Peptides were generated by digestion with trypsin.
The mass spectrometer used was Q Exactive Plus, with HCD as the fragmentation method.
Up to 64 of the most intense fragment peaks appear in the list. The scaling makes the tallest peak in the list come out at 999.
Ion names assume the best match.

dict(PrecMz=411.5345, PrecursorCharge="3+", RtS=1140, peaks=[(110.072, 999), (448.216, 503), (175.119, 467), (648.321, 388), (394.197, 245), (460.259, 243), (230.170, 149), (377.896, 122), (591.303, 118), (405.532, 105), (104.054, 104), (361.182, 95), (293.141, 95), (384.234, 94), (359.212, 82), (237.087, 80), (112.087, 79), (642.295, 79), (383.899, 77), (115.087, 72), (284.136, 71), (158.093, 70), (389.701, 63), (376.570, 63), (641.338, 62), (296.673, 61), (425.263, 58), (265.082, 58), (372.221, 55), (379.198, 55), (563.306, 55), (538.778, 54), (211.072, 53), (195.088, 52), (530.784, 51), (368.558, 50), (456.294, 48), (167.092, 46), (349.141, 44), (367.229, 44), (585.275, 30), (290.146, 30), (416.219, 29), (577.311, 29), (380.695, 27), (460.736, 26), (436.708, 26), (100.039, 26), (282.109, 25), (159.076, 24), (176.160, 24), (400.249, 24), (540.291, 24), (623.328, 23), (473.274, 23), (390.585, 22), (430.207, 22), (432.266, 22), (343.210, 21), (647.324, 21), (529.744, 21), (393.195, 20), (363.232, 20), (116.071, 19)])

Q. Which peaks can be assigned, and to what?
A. imm H = 110.072, y4 = 448.216, y1 = 175.119, b4 = 648.321, b2 = 460.259, whole tag = 230.170, b3 = 591.303, p-H2O+++ = 405.532, imm M = 104.054, y3 = 361.182, y5++ = 293.141, b1 = 359.212, imm R-NH3 = 112.087, y6 = 642.295, y5-H2O++ = 284.136, y1-NH3 = 158.093, a3 = 563.306, internal GH = 195.088, internal GH-CO = 167.092, y5 = 585.275, y2 = 290.146, b6++ = 436.708, internal SA = 159.076, y4-H2O = 430.207, a2 = 432.266, b8++ = 529.744, b5++ = 393.195

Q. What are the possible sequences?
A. [TMT6plex]-ETMGHSADR
Est. probability: 0.99

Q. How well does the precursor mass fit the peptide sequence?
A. Taking 411.5346 as the calculated m/z, the error equals -0.1 ppm.

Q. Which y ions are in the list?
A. y1, y2, y3, y4, y5 and y6.